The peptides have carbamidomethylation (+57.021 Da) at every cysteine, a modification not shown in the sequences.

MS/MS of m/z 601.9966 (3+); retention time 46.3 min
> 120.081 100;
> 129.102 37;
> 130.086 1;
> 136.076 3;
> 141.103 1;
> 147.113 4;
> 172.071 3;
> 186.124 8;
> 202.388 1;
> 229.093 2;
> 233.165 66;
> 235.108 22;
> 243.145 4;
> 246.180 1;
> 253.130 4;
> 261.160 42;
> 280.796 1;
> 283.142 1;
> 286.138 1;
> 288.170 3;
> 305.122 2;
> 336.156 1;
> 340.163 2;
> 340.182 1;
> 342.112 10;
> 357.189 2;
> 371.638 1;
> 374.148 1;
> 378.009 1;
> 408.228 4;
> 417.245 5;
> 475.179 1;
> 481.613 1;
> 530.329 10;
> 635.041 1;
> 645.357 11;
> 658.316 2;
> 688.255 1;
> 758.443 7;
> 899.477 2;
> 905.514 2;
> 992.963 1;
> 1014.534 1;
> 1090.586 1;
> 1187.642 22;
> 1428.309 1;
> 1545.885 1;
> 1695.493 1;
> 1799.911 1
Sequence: FLNGGKPANFLDLGGGVK (0.99)
Elemental formula: C83H130N22O23 | Intensity explained: 83% | Backbone bonds with an ion: 10 of 17 | Protein: Succinate--CoA ligase [GDP-forming] subunit beta, mitochondrial (SUCLG2, Q96I99) | Taxon: Homo sapiens
Annotation: 120.08 [F immonium] | 129.10 [y1-H2O] | 130.09 [y1-NH3] | 147.11 [y1] | 172.07 [int(NG)] | 186.12 [int(GK)] | 229.09 [int(NGG)] | 233.17 [a2] | 243.15 [int(GGK)] | 246.18 [y2] | 261.16 [b2] | 283.14 [int(PAN)] | 286.14 [int(DLG)] | 357.19 [b3-H2O] | 417.25 [y5] | 530.33 [y6] | 645.36 [y7] | 658.32 [int(PANFLD)] | 758.44 [y8] | 899.48 [b9] | 905.51 [y9] | 1090.59 [y11] | 1187.64 [y12]

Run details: This one is from Homo sapiens. The sample: clinical group: histologically normal; time: adult; material: B cells; extract: basic reversed-phase peptide fractionation; method: basic reversed-phase fractionation, LTQ Orbitrap Velos; fraction: 20. MS2 fragmentation method: HCD.